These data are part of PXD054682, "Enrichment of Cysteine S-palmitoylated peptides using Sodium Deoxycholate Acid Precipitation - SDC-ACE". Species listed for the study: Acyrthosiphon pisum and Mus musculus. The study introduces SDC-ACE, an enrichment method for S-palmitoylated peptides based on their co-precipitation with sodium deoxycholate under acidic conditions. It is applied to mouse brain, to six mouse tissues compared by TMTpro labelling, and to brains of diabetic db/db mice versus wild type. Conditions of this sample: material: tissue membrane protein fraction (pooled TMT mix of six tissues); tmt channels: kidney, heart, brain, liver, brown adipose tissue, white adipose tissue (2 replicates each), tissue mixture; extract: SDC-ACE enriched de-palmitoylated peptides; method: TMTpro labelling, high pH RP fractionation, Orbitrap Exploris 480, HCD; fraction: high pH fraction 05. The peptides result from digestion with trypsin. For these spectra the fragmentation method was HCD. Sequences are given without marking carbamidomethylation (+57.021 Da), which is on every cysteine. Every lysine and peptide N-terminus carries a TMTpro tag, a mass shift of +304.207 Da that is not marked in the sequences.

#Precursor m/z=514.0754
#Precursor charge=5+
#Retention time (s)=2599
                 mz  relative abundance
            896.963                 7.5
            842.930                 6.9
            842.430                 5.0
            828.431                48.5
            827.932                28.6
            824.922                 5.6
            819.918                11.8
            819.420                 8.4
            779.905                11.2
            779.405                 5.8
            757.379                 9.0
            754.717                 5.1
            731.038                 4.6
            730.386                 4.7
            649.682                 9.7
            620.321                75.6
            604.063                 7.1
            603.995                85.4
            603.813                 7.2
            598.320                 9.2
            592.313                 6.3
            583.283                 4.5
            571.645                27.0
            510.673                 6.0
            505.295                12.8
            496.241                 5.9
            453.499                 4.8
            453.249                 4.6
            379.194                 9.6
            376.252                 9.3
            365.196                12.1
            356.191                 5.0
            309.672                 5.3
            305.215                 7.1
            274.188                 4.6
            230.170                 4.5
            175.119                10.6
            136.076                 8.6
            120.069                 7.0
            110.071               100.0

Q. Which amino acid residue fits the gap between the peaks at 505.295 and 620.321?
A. The two peaks differ by 115.026; this matches aspartate (D), residue mass 115.027.

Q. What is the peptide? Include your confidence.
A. AEDHPPRLYGCSNKTGR (firm)

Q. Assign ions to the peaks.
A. imm H (110.071); imm Y (136.076); y1 (175.119); cleaved tag (305.215); b1 (376.252); b4++ (379.194); b2 (505.295); precursor-NH3^5 (510.673); y12+++ (571.645); y8++ (592.313); y13+++ (603.995); b3 (620.321); y14+++ (649.682); y10++ (730.386); y16+++ (731.038); b4 (757.379)